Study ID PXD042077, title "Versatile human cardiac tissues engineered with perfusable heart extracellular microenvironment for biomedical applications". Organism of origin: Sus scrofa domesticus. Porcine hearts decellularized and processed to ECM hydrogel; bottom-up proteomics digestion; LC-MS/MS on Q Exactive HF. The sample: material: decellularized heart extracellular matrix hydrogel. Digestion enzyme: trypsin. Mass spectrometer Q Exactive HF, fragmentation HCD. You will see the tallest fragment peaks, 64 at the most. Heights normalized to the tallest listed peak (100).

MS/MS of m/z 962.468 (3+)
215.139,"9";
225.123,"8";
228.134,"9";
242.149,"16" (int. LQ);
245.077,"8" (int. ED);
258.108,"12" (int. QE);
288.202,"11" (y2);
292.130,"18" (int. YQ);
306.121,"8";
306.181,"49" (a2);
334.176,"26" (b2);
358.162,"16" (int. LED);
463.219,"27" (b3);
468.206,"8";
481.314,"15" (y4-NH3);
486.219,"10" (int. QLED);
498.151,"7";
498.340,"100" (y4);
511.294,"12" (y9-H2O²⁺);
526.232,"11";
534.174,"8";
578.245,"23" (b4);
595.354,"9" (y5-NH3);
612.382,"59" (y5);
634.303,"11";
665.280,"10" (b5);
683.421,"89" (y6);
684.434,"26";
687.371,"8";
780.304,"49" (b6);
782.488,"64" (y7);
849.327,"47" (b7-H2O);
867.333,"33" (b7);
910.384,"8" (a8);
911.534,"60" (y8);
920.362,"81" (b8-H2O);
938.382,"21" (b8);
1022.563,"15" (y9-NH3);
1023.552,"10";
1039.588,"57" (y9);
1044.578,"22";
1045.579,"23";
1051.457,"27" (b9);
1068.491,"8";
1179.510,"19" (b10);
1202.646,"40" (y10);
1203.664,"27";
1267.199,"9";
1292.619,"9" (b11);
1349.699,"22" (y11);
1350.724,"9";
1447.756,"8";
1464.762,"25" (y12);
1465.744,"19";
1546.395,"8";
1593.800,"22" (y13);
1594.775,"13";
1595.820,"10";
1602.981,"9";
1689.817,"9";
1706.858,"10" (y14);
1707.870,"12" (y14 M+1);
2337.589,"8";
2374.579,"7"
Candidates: {"[Carbamidomethyl]-IYEDSDSALQLEDFYQEVANPLLR": "medium, 75%"}